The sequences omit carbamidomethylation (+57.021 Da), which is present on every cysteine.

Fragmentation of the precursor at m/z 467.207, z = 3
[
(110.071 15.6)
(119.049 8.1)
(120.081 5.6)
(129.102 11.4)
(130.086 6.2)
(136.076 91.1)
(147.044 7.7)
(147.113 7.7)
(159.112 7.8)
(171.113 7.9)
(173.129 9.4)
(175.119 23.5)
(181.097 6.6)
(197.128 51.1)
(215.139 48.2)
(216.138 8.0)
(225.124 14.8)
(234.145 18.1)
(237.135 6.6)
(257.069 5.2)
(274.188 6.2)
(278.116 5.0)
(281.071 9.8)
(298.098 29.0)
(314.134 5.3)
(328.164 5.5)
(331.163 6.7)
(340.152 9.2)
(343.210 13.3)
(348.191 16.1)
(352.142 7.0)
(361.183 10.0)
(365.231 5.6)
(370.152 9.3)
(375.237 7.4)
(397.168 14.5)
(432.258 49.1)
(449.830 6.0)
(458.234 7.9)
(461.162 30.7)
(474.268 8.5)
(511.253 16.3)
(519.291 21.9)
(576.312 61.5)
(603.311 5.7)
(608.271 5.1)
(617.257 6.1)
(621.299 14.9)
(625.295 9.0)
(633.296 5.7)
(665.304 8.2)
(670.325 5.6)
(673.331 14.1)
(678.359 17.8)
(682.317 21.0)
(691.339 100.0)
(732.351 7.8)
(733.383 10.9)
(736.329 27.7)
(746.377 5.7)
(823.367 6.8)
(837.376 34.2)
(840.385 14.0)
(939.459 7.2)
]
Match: YCHVGTGNYNSK
Confidence in the match: almost certain
Mods: only the fixed ones
Theoretical neutral mass: 1398.5986 Da
Matched intensity: 30%
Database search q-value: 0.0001
Species: Mycobacterium tuberculosis
Neutral mass: 1398.599 Da
Order not shown by the fragments: Y1-H3
Annotation:
m/z 110.071: imm H
m/z 129.102: y1-H2O
m/z 130.086: y1-NH3
m/z 136.076: imm Y
m/z 147.113: y1
m/z 216.138: y2-H2O
m/z 234.145: y2
m/z 331.163: y3-NH3
m/z 348.191: y3
m/z 397.168: internal-CHV
m/z 461.162: b3
m/z 511.253: y4
m/z 608.271: y5-NH3
m/z 617.257: b5
m/z 625.295: y5
m/z 682.317: y6
m/z 823.367: y8-NH3
m/z 840.385: y8
m/z 939.459: y9
Further peaks fit a co-eluting peptide: ELDGSGTVR, charge 2, m/z 467.24; its peaks: y1 175.119, y2 274.188, y3 375.237, y4 432.258, y5 519.291, y6 576.312, y7 691.339

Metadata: In terms of species, the sample is from Mycobacterium tuberculosis H37Rv. Digestion was done with trypsin. Run on Orbitrap Eclipse.